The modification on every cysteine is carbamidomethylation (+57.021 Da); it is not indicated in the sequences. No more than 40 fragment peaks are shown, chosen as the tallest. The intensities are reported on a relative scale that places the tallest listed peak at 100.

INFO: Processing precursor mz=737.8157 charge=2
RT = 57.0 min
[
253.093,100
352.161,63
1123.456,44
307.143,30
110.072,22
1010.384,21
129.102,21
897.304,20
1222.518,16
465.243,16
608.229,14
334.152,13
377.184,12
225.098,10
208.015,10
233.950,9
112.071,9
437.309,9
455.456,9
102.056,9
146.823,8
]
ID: DHVLLCEGEDCK (0.99)
Modified residues: only the fixed ones | Theoretical neutral mass: 1473.6228 Da | Precursor error: -4.0 ppm | Intensity explained: 82% | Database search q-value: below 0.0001 | Measured neutral mass: 1473.617 Da | Residues whose order the peaks leave open: D1-H2, C6-E7, G8-D10, C11-K12
Matched peaks:
m/z 307.143: y2
m/z 608.229: y5
m/z 897.304: y7
m/z 1010.384: y8
m/z 1123.456: y9
m/z 253.093: b2
m/z 352.161: b3
m/z 465.243: b4
m/z 129.102: y1-H2O
m/z 334.152: b3-H2O
m/z 225.098: a2
m/z 102.056: immonium E
m/z 110.072: immonium H

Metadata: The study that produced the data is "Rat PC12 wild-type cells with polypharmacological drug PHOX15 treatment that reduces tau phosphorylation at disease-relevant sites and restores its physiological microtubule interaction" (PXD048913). Sample from Rattus norvegicus. Peptides were produced with trypsin as the protease. MS used: Q Exactive.